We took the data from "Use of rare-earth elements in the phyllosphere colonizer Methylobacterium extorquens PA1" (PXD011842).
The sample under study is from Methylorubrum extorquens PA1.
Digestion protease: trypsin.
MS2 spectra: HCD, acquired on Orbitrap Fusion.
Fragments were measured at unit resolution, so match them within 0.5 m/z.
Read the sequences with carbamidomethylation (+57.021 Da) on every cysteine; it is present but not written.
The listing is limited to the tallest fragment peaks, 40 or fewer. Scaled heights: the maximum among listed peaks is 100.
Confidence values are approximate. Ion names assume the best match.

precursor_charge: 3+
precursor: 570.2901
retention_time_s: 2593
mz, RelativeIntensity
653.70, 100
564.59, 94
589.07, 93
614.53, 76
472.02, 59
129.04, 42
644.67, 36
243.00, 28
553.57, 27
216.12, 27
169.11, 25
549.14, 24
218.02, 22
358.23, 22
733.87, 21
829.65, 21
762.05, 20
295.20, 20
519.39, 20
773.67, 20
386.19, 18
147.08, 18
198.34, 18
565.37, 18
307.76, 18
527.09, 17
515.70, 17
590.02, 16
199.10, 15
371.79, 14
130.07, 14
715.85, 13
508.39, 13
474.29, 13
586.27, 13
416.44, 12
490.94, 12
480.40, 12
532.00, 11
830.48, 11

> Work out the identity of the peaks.
y1 at 147.08 | y2 at 218.02 | y6 at 614.53 | y6²⁺ at 307.76 | y7²⁺ at 371.79 | y8 at 829.65 | y9²⁺ at 472.02 | y10²⁺ at 553.57 | y11²⁺ at 589.07 | y13²⁺ at 733.87 | y14²⁺ at 762.05 | y1-H2O at 129.04 | b2-H2O at 169.11 | b6-H2O at 586.27 | a3 at 216.12 | b4-H2O or y4-H2O at 386.19 | y12²⁺ or b12²⁺ at 653.70 | parent-H2O³⁺ at 564.59 | y8 13C at 830.48

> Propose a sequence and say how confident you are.
EGGCEAYLSKPISVAK
Estimated confidence: very high, 99%

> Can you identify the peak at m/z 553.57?
m/z 553.57 is assigned as y10²⁺, that is, the last 10 residues (YLSKPISVAK), charge 2+.

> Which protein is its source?
Response regulator (BK022_20790, A0A1S1P5L4), residues 96 to 111.